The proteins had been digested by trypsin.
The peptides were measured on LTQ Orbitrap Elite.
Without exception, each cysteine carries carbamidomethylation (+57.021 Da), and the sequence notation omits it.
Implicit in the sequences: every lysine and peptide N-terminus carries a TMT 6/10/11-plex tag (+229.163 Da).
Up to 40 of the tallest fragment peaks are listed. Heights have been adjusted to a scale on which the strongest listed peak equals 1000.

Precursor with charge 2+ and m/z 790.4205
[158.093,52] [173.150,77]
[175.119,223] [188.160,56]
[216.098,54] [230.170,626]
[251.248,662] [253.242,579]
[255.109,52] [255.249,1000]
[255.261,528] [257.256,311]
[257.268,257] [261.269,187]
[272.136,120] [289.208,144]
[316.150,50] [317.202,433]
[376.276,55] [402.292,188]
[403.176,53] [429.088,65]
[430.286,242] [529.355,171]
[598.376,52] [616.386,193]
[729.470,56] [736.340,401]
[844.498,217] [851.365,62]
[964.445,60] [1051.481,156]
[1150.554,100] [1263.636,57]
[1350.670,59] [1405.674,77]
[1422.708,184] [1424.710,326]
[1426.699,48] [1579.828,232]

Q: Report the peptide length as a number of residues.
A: The peptide is 12 residues long.

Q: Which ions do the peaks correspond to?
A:
175.119  y_1 +R
736.340  y_6
851.365  y_7 +D
964.445  y_8 +L
1051.481  y_9 +S
1150.554  y_10 +V
1263.636  y_11 +I
317.202  b_1 +S
430.286  b_2 +I
529.355  b_3 +V
616.386  b_4 +S
729.470  b_5 +L
844.498  b_6 +D
158.093  y_1-NH3
272.136  y_2-NH3
403.176  y_3-NH3
598.376  b_4-H2O
289.208  a_1
402.292  a_2
1579.828  p
316.150  int. SLD
230.170  intact tag

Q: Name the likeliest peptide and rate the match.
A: SIVSLDTSQMNR
ID confidence: very high

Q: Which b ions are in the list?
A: b1, b2, b3, b4, b5 and b6.

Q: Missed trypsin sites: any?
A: No.

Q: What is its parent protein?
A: Alkylglycerone-phosphate synthase (A0A3Q2DNR7), residues 230 to 241 (not unique: other genes encoding it, 1).

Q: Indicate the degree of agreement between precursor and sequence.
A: The calculated m/z comes out at 790.4192, for an error of +1.6 ppm.